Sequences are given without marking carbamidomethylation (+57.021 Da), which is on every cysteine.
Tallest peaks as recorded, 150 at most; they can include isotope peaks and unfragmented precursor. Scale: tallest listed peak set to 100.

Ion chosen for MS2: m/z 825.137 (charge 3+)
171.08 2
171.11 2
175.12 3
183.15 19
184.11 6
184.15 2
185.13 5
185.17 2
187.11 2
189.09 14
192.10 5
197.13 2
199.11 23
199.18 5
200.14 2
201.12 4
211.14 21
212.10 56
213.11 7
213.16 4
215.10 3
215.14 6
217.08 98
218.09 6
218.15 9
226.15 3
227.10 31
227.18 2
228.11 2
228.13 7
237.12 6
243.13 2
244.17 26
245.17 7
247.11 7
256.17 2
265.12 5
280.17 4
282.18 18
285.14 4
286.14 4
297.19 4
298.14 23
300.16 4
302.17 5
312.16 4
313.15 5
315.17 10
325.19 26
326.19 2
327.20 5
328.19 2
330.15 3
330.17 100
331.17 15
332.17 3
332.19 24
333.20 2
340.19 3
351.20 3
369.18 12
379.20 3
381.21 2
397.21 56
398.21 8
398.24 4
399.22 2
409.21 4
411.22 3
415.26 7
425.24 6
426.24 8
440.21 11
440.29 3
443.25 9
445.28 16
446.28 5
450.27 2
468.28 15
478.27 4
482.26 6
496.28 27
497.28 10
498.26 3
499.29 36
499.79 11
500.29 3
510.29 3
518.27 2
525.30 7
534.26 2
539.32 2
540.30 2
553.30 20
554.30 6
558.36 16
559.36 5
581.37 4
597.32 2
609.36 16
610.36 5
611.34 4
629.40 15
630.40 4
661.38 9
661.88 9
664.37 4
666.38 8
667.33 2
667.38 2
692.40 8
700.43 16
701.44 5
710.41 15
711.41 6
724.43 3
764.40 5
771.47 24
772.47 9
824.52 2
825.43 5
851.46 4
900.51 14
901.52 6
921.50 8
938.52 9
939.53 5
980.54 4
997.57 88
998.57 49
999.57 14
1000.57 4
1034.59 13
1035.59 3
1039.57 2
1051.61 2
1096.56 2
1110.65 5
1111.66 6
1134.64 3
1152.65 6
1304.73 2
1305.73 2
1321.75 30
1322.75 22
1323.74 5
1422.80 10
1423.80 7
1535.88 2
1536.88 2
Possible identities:
1) SELLPLADVITPNLPEAAALINAK [0.99]
PTMs: none; Intensity explained: 84%; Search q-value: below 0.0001; Source protein: hydroxymethylpyrimidine kinase (thiD, B6ERA9); Organism: Aliivibrio salmonicida; Order not fixed by the main ion series: S1-E2, L6-A7, D8-V9, P12-N13, A23-K24
Fragment annotation: y2 218.15, y3 332.19, y4 445.28, y5 558.36, y6 629.40, y7 700.43, y8 771.47, y9 900.51, y10 997.57, y10²⁺ 499.29, y11 1110.65, y13 1321.75, y13²⁺ 661.38, y14 1422.80, y15 1535.88, b2 217.08, b3 330.17, b4 443.25, b5 540.30, b7 724.43, b9 938.52, b10 1051.61, b11 1152.65, y2-H2O 200.14, y2-NH3 201.12, y3-NH3 315.17, y10-NH3 980.54, y13-NH3 1304.73, b3-H2O 312.16, b4-H2O 425.24, b11-H2O 1134.64, a2 189.09, a3 302.17, a4 415.26, internal-TP-CO 171.11, internal-LP-CO 183.15, internal-PN-CO 184.11, internal-LA 185.13, internal-VI-CO 185.17, internal-DV-CO 187.11, internal-IT-H2O 197.13, internal-TP 199.11, internal-LL-CO 199.18, internal-LP 211.14, internal-PN 212.10, internal-VI 213.16, internal-DV 215.10, internal-IT 215.14, internal-PE 227.10, internal-LL 227.18, internal-NL 228.13, internal-EL 243.13, internal-AAL 256.17, internal-PLA 282.18, internal-ADV 286.14, internal-PEA 298.14, internal-LAD 300.16, internal-TPN 313.15, internal-PNL 325.19, internal-AAAL 327.20, internal-DVI 328.19, internal-LPE 340.19, internal-PEAA 369.18, internal-PLAD 397.21, internal-LADV 399.22, internal-LPEA 411.22, internal-ITPN 426.24, internal-PEAAA 440.21, internal-PLADV 496.28, internal-PEAAAL 553.30, internal-PLADVI 609.36, internal-LP-CO M+1 184.15, internal-PN M+1 213.11, b2 M+1 218.09, internal-PE M+1 228.11, internal-PNL M+1 326.19, b3 M+1 331.17, b3 M+2 332.17, y3 M+1 333.20, internal-PLAD M+1 398.21, y4 M+1 446.28, internal-PLADV M+1 497.28, y10²⁺ M+1 499.79, y10²⁺ M+2 500.29, internal-PEAAAL M+1 554.30, y5 M+1 559.36, internal-PLADVI M+1 610.36, y6 M+1 630.40, y13²⁺ M+1 661.88, y7 M+1 701.44, y8 M+1 772.47, y9 M+1 901.52, b9 M+1 939.53, y10 M+1 998.57, y10 M+2 999.57, y10 M+3 1000.57, y11 M+1 1111.66, y13-NH3 M+1 1305.73, y13 M+1 1322.75, y14 M+1 1423.80, y15 M+1 1536.88

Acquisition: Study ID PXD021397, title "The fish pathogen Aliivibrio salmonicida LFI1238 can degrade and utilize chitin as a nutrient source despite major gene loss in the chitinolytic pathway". The sample was sourced from Aliivibrio salmonicida LFI1238. Digestion of the proteins employed trypsin. These are HCD spectra acquired on Q Exactive.